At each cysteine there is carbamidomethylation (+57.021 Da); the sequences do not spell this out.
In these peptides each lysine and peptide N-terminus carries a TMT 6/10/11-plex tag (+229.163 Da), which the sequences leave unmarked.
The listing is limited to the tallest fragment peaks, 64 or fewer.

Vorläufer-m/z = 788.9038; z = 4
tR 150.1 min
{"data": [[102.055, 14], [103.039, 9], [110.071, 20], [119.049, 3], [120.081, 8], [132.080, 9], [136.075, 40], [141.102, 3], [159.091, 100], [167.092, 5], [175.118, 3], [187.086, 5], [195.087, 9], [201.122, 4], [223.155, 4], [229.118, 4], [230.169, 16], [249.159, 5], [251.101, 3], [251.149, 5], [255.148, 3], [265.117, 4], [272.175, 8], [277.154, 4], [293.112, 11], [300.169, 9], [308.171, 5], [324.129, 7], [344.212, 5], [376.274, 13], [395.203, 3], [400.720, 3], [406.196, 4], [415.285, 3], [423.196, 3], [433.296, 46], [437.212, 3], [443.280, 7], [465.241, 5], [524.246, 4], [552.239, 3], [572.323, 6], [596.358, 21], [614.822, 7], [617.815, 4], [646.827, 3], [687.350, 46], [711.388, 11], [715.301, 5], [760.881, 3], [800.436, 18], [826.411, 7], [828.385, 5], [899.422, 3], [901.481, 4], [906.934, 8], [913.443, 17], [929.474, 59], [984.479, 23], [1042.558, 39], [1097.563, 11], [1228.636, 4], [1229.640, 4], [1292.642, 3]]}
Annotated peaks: y1 = 376.274, y2 = 433.296, y3 = 596.358, y4 = 711.388, y5 = 826.411, y6 = 913.443, y7 = 984.479, y8 = 1097.563, y9++ = 617.815, b1 = 344.212, b2 = 443.280, b3 = 572.323, b4 = 687.350, b5 = 800.436, b6 = 929.474, b7 = 1042.558, b8 = 1228.636, a2 = 415.285, a6 = 901.481, int(GH-CO) = 167.092, int(GH) = 195.087, int(VE-CO) = 201.122, int(HL-CO) = 223.155, int(VE) = 229.118, int(LY-CO) = 249.159, int(HL) = 251.149, int(YE-CO) = 265.117, int(LW-CO) = 272.175, int(LY) = 277.154, int(YE) = 293.112, int(LW) = 300.169, int(GHL) = 308.171, int(EGH) = 324.129, int(LYE) = 406.196, int(VEGH) = 423.196, int(EGHL) = 437.212, immonium E = 102.055, immonium H = 110.071, immonium Y = 136.075, immonium W = 159.091, tag ion = 230.169, b8 13C = 1229.640
Candidates:
1) NVEDIELWLYEVEGHLASDDYGK, probability 90%
Elemental formula: C137[13C]8H216N30[15N]2O46; Calculated mass: 3151.5756 Da; Precursor mass error: +3.3 ppm; Matched intensity: 86%; Measured neutral mass: 3151.586 Da

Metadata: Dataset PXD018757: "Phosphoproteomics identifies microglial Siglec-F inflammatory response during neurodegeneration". Sampled organism(s): Mus musculus. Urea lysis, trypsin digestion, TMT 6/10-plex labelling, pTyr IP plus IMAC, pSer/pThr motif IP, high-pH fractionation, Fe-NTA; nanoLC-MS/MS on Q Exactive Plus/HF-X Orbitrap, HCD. Recorded for this sample: method: TMT labelled, phosphopeptide enrichment, LC-MS/MS; extract: phosphotyrosine enrichment. Proteins were digested with trypsin. Fragmented using HCD.